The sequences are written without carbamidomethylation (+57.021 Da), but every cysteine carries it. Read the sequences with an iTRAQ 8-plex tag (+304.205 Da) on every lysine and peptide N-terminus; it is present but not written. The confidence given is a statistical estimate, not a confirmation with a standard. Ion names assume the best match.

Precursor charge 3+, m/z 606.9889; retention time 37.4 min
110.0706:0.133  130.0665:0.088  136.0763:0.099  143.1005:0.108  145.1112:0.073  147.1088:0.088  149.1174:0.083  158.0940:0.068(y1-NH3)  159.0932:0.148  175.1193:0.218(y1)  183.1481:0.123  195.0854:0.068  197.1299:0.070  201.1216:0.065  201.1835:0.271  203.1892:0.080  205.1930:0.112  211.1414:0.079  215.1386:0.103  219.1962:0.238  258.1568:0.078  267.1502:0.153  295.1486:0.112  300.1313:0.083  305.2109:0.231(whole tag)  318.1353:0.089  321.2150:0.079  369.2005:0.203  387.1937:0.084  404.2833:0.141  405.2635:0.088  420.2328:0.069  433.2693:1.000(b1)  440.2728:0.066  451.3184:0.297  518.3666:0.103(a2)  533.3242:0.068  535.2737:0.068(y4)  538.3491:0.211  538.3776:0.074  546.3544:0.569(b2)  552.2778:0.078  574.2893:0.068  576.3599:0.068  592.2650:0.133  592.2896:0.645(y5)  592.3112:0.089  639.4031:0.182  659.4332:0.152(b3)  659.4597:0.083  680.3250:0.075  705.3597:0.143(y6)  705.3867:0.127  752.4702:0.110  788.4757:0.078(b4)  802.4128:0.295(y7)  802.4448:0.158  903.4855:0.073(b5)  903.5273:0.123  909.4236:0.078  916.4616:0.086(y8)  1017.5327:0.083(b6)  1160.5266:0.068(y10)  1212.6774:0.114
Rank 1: QIIEDNPLGSLCR
Confidence: 99%
Modifications: only the fixed ones | Elemental formula: C70[13C]7H131N22[15N]O25S | Monoisotopic mass: 1817.9612 Da | Mass error: -9.0 ppm | Bond coverage: 10 of 12 | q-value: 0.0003 | From protein: Phosphoinositide phospholipase C (PLCG2, A0ABI7WHM1) | Position in protein: 915-927 | Taxon: Felis catus | Residues whose order the peaks leave open: S10-C12

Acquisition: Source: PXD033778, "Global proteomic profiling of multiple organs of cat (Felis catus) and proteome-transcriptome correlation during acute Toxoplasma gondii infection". In terms of species, the sample is from Felis catus. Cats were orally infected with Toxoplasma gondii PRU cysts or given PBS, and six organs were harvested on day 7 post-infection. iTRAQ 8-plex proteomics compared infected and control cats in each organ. Sample conditions: time: 7 days post-infection. Cleaved with trypsin. Data were collected on TripleTOF 5600.